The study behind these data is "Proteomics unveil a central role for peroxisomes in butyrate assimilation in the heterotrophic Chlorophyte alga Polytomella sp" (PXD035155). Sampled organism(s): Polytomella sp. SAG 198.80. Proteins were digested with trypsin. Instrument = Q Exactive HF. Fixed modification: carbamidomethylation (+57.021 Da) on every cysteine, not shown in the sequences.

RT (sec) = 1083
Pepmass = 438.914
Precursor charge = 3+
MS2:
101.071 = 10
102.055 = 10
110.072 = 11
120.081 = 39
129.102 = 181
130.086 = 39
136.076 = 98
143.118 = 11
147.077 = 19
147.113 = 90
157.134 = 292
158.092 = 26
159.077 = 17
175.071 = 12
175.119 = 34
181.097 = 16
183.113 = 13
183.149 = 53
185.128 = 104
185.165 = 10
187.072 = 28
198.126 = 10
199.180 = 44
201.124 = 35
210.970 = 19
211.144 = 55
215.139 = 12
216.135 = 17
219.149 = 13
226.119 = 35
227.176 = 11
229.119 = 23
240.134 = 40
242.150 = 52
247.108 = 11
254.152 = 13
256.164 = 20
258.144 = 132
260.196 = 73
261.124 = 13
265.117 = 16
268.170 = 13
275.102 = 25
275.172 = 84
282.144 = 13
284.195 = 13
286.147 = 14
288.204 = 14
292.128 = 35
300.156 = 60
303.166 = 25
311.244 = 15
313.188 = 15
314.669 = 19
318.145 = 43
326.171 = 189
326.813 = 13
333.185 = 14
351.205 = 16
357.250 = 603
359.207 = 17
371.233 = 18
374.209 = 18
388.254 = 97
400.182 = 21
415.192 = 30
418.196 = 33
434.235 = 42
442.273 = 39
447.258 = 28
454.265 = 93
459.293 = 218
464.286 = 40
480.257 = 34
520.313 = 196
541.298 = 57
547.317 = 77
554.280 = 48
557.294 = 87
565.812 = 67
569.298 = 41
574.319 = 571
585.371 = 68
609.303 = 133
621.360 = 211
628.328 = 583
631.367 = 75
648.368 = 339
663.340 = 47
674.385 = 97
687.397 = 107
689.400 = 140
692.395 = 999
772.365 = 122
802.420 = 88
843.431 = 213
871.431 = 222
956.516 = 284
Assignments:
b6	628.328
y5	574.319
y4	459.293
internal-PLD	326.171
y1-H2O	129.102
y2-NH3	258.144
y6	687.397
y3	388.254
internal-KPLD	454.265
y1	147.113
y5-NH3	557.294
y2	275.172
internal-IDA	300.156
internal-PLDID	554.280
y1-NH3	130.086
b3	303.166
b6 2+	314.669
a2	147.077
internal-SKP	313.188
b2	175.071
Q immonium	101.071
Top candidate: SSKPLDIDALQK - 99%
Elemental formula: C57H99N15O20
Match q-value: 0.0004
Source protein: Cytochrome c peroxidase, mitochondrial (PPAR00522_LOCUS15961, A0A7S0V7B4)
Further peaks fit a co-eluting peptide: LITLTASR (2+, m/z 437.77): y1 175.119, b2 227.176, y3 333.185, y4 434.235, y5 547.317, y6 648.368